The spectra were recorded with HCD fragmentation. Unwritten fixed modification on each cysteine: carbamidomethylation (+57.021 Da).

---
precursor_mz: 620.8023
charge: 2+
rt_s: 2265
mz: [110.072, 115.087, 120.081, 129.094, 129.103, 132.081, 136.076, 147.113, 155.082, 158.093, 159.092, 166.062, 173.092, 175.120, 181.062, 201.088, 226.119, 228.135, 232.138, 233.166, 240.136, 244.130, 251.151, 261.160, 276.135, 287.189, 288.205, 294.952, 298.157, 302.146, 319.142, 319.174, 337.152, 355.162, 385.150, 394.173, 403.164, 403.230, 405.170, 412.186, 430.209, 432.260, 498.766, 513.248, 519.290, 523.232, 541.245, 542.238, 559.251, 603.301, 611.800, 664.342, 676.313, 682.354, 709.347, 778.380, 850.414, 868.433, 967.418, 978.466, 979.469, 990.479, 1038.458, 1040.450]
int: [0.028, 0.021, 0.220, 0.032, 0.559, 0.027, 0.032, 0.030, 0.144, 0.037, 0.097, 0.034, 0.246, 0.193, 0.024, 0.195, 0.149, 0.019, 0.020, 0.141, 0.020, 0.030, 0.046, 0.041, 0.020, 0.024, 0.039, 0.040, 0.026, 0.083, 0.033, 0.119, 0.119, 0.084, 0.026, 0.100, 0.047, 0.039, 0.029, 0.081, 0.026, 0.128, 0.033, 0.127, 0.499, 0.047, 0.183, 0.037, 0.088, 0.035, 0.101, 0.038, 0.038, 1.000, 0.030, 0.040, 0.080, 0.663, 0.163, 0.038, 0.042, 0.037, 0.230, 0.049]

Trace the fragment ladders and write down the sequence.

Neutral mass 1239.590 Da (precursor m/z 620.8023, 2+).

The y ions, taken from the C-terminus, build up from water plus a proton (19.018):
y1 175.120: +156.102 = R
y2 232.138: +57.018 = G
y3 319.174: +87.036 = S
y4 432.260: +113.086 = L/I
y5 519.290: +87.030 = S
y6 682.354: +163.064 = Y
y7 868.433: +186.079 = W
MH+ minus the last y ion: 372.16 = possibly W + W

Combined: (372.16 Da)WYSLSGR. These steps give only the mass of each gap. L = Leu or Ile.

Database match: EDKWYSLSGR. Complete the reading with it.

- EDK: calculated 372.164, observed 372.16
Its calculated mass is 1239.588 Da, and the precursor gives 1239.590.

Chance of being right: 0.99
Fragment ions: y1 +R = 175.120 | y2 +G = 232.138 | y3 +S = 319.174 | y4 +L = 432.260 | y5 +S = 519.290 | y6 +Y = 682.354 | y7 +W = 868.433 | y8(2+) +K = 498.766 | b4 = 559.251 | y1-NH3 = 158.093 | y3-NH3 = 302.146 | y6-H2O = 664.342 | y7-H2O = 850.414 | b3-H2O = 355.162 | b4-H2O = 541.245 | precursor-H2O(2+) = 611.800 | internal DK = 244.130 | internal DKW = 430.209 | Imm-Y = 136.076 | Imm-W = 159.092